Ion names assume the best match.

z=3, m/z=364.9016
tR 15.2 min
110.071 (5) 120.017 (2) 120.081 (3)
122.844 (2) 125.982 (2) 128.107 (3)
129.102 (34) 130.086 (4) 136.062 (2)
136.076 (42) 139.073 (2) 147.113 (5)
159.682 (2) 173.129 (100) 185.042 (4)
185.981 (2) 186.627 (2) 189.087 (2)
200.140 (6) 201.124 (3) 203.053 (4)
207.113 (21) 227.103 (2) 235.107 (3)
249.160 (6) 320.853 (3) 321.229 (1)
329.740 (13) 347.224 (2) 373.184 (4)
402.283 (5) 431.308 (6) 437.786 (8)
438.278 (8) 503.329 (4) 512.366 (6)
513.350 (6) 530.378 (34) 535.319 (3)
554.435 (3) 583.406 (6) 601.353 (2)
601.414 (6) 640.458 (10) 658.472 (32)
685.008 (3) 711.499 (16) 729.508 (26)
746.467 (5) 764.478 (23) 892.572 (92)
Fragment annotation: 147.113 [y1+ +K], 431.308 [y3+ +RK], 530.378 [y4+ +V], 658.472 [y5+ +K], 329.740 [y5++], 729.508 [y6+ +A], 892.572 [y7+ +Y], 503.329 [y8++ +L], 201.124 [b2+ +SL], 129.102 [y1-H2O+], 130.086 [y1-NH3+], 512.366 [y4-H2O+], 513.350 [y4-NH3+], 321.229 [y5-NH3++], 438.278 [y7-NH3++], 173.129 [a2+], 200.140 [int. AK], 207.113 [int. YA-CO], 235.107 [int. YA], 136.076 [imm. Y]
Rank 1: SLYAKVRKK [0.99]
Mods: none
Elemental formula: C50H89N15O12
Error: +1.3 ppm
Organism: Homo sapiens
Residues the ladder does not order: R7-K8

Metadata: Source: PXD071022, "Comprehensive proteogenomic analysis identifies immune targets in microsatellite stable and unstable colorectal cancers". The sample originates from Homo sapiens. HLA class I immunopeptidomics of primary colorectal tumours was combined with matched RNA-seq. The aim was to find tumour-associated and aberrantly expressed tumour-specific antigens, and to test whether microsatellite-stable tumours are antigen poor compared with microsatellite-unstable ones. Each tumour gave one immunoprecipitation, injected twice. Experimental condition: material: primary tumor tissue (sigmoid colon); clinical group: colon adenocarcinoma; extract: HLA class I peptides (W6/32 immunoprecipitation). No protease was used to prepare these peptides. Instrument | Orbitrap Ascend.